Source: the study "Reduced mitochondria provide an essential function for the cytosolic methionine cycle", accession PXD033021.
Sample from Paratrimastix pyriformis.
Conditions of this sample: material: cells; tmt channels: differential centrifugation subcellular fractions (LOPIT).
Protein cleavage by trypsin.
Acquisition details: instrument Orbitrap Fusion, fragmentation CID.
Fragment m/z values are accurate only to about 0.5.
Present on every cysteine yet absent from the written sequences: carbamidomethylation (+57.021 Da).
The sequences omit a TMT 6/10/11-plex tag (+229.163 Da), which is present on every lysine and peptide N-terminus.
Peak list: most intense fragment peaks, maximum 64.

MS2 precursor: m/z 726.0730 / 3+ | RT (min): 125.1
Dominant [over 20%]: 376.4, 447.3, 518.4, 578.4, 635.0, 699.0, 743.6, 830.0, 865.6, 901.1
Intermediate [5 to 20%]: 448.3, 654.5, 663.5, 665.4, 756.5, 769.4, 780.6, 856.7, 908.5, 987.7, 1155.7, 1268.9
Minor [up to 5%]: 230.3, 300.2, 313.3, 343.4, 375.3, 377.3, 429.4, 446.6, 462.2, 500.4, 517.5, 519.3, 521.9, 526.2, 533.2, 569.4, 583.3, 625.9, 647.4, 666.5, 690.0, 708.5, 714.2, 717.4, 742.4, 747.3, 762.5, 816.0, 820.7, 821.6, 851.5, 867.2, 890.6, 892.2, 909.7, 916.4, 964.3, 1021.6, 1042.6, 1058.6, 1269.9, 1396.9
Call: INTGQPSDLLGADFAAK - near certain
Molecular formula: C91[13C]8H160N22[15N]2O30 | Calculated monoisotopic mass: 2175.1941 Da | Precursor mass error: +1.4 ppm | Protein match: Apoptosis inhibitory 5 (PAPYR_4400, A0ABQ8UMG6) | Residues: 371-387 | Observed mass: 2175.197 Da | Residues whose order the peaks leave open: I1-Q5, P6-D8
Fragment annotation: 376.4 is y1, 377.3 is y1 13C, 447.3 is y2, 448.3 is y2 13C, 500.4 is y3-H2O, 518.4 is y3, 519.3 is y3 13C, 521.9 is b8 2+, 578.4 is b9 2+, 635.0 is b10 2+, 654.5 is b11-H2O 2+, 663.5 is b11 2+, 665.4 is y4, 666.5 is y4 13C, 699.0 is b12 2+, 717.4 is y12 2+, 743.6 is b5, 756.5 is b13 2+, 762.5 is y5-H2O, 780.6 is y5, 830.0 is b14 2+, 851.5 is y6, 865.6 is b15 2+, 890.6 is y7-H2O, 892.2 is b16-H2O 2+, 901.1 is b16 2+, 908.5 is y7, 909.7 is y7 13C, 1021.6 is y8, 1042.6 is b8, 1155.7 is b9, 1268.9 is b10, 1269.9 is b10 13C, 1396.9 is b12